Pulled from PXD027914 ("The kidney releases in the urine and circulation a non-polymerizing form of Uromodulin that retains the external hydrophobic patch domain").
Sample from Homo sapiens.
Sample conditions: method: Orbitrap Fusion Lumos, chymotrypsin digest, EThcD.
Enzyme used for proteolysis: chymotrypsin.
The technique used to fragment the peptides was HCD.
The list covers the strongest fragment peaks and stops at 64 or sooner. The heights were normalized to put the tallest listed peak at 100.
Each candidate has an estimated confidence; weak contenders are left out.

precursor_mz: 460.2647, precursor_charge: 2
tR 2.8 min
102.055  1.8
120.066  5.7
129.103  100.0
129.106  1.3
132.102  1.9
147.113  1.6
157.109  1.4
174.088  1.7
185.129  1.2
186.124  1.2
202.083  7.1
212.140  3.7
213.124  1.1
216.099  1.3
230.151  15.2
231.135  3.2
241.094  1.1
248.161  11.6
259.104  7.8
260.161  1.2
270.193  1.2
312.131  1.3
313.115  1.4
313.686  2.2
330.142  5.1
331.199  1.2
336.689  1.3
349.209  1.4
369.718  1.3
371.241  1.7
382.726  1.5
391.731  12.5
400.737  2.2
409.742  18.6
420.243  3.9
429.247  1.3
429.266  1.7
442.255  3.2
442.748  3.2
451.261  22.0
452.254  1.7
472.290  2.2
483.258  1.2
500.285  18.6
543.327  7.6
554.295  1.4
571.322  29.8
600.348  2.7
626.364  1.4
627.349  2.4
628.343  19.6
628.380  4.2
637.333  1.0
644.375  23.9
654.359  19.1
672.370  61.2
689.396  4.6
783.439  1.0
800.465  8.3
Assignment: RITEATKT, 99%
Modifications: none | Chemical formula: C38H70N12O14 | Theoretical neutral mass: 918.5134 Da | Mass error: +1.5 ppm | Matched intensity: 55% | Bonds covered: 6 of 7 | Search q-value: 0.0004 | Protein match: Kininogen-1 (KNG1, P01042) | Species: Homo sapiens | Measured neutral mass: 918.515 Da | Specificity: one end was not made by the enzyme | Residues whose order the peaks leave open: R1-I2
Ions assigned: y1-H2O 102.055; y1 120.066; y2-H2O 230.151; y2-NH3 231.135; y2 248.161; b2 270.193; y3-H2O 331.199; b6²⁺ 336.689; y3 349.209; b3 371.241; b7-H2O²⁺ 391.731; b7²⁺ 400.737; y4 420.243; parent-H2O²⁺ 451.261; a4 472.290; b4-NH3 483.258; b4 500.285; a5 543.327; b5-NH3 554.295; b5 571.322; a6 644.375; b6-H2O 654.359; b6 672.370; b7-NH3 783.439; b7 800.465